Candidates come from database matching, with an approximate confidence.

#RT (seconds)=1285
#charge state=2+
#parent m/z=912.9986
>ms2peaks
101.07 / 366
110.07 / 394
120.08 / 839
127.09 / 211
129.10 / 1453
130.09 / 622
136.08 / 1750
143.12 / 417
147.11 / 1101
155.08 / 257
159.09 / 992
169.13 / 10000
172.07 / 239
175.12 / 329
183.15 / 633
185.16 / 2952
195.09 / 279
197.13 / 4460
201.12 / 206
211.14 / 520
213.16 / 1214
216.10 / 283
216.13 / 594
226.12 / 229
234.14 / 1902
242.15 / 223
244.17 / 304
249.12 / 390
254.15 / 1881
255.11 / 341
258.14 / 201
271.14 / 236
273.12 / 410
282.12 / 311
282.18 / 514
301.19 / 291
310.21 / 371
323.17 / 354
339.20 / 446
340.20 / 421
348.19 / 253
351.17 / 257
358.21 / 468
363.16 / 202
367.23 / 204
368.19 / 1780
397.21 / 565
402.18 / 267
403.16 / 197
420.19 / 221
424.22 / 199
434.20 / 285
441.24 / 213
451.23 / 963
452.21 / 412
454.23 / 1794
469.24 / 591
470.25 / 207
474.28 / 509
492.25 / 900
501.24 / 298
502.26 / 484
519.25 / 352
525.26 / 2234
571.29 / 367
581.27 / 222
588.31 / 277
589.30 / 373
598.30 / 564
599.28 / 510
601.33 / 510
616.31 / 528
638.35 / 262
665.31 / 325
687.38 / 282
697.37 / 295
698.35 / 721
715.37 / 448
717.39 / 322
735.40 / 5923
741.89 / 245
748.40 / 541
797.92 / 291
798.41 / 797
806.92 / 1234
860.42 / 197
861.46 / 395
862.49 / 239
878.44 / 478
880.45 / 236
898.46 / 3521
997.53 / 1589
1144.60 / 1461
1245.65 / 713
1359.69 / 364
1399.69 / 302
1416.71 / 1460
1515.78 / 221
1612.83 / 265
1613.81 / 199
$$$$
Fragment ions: 147.11 is y1 | 234.14 is y2 | 397.21 is y3 | 454.23 is y4 | 525.26 is y5 | 638.35 is y6 | 735.40 is y7 | 898.46 is y8 | 997.53 is y9 | 1144.60 is y10 | 1245.65 is y11 | 1359.69 is y12 | 1416.71 is y13 | 1515.78 is y14 | 1612.83 is y15 | 806.92 is y15 2+ | 213.16 is b2 | 310.21 is b3 | 129.10 is y1-H2O | 130.09 is y1-NH3 | 216.13 is y2-H2O | 717.39 is y7-H2O | 880.45 is y8-H2O | 1399.69 is y13-NH3 | 797.92 is y15-H2O 2+ | 798.41 is y15-NH3 2+ | 185.16 is a2 | 169.13 is int. VP-CO | 172.07 is int. GN | 183.15 is int. PI-CO | 197.13 is int. VP | 211.14 is int. PI | 216.10 is int. NT | 242.15 is int. IAG | 249.12 is int. TF | 254.15 is int. PVG | 255.11 is int. GNT-H2O | 271.14 is int. VGN | 273.12 is int. GNT | 282.18 is int. PIA | 339.20 is int. PIAG | 348.19 is int. TFV | 363.16 is int. NTF | 368.19 is int. PVGN | 420.19 is int. GNTF | 469.24 is int. PVGNT | 502.26 is int. PIAGY | 589.30 is int. PIAGYS | 616.31 is int. PVGNTF | 120.08 is imm F | 136.08 is imm Y
Sequence: LVPVGNTFVYPIAGYSK
Match confidence: 0.99
PTMs: none
Chemical formula: C88H133N19O23
Precursor mass error: +0.3 ppm
Matched intensity: 77%
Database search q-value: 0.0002
Precursor neutral mass: 1823.983 Da
Residues the ladder does not order: L1-V2

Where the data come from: The proteins were cleaved with trypsin. The mass spectrometer used was Q Exactive HF, with HCD as the fragmentation method.